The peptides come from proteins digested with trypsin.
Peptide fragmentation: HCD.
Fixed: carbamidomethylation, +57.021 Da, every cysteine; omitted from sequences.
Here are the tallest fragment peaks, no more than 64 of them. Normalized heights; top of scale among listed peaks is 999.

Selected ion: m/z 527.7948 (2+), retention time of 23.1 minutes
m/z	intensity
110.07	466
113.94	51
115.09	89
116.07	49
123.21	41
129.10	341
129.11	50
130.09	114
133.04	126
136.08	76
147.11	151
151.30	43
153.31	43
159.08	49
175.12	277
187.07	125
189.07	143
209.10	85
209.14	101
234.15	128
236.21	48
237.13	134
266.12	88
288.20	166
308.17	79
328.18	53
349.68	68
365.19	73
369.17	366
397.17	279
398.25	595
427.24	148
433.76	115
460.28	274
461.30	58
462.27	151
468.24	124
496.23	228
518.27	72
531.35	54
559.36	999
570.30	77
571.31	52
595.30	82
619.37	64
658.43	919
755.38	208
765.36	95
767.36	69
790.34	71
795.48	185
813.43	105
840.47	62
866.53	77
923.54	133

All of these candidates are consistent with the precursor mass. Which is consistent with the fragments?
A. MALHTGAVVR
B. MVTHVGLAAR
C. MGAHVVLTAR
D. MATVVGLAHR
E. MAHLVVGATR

C

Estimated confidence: almost certain
Matched peaks: immonium H at 110.07; immonium R at 129.11; y1 at 175.12; b2 at 189.07; internal AH at 209.10; internal HV-CO at 209.14; internal HV at 237.13; internal GAH at 266.12; internal AHV at 308.17; internal GAHV at 365.19; a4 at 369.17; b4 at 397.17; y7²⁺ at 398.25; y8²⁺ at 433.76; y4 at 460.28; y9²⁺ at 462.27; a5 at 468.24; b5 at 496.23; y5 at 559.36; b6 at 595.30; y6 at 658.43; y7 at 795.48; y8 at 866.53; y9 at 923.54